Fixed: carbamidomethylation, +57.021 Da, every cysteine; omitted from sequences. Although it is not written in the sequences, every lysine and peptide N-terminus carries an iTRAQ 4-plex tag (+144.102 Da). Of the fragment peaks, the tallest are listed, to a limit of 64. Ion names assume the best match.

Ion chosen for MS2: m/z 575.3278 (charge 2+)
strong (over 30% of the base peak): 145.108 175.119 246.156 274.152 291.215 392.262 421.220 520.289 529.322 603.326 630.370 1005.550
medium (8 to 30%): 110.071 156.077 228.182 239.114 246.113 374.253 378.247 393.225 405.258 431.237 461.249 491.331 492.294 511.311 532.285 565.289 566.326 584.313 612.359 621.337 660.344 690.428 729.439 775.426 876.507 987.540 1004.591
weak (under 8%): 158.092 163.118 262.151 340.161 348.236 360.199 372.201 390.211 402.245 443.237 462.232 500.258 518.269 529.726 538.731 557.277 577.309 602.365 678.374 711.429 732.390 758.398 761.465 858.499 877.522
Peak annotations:
| m/z | ion |
|---|---|
| 291.215 | y1 |
| 392.262 | y2 |
| 529.322 | y3 |
| 630.370 | y4 |
| 729.439 | y5 |
| 876.507 | y6 |
| 274.152 | b1 |
| 421.220 | b2 |
| 520.289 | b3 |
| 621.337 | b4 |
| 758.398 | b5 |
| 374.253 | y2-18 |
| 511.311 | y3-18 |
| 612.359 | y4-18 |
| 711.429 | y5-18 |
| 858.499 | y6-18 |
| 603.326 | b4-18 |
| 246.156 | a1 |
| 393.225 | a2 |
| 492.294 | a3 |
| 566.326 | p-18^2 |
| 239.114 | int TH |
| 340.161 | int THT |
| 110.071 | H immonium |
| 145.108 | tag ion |
First choice: EFVTHTK
Confidence in the match: 99%
Other contenders: none in contention
Formula: C47[13C]6H84N12[15N]2O14
Monoisotopic mass: 1148.6433 Da
Matched intensity: 64%

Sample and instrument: The sample under study is from Mus musculus. Enzymatic digestion was performed using trypsin. Acquisition was done on Q Exactive.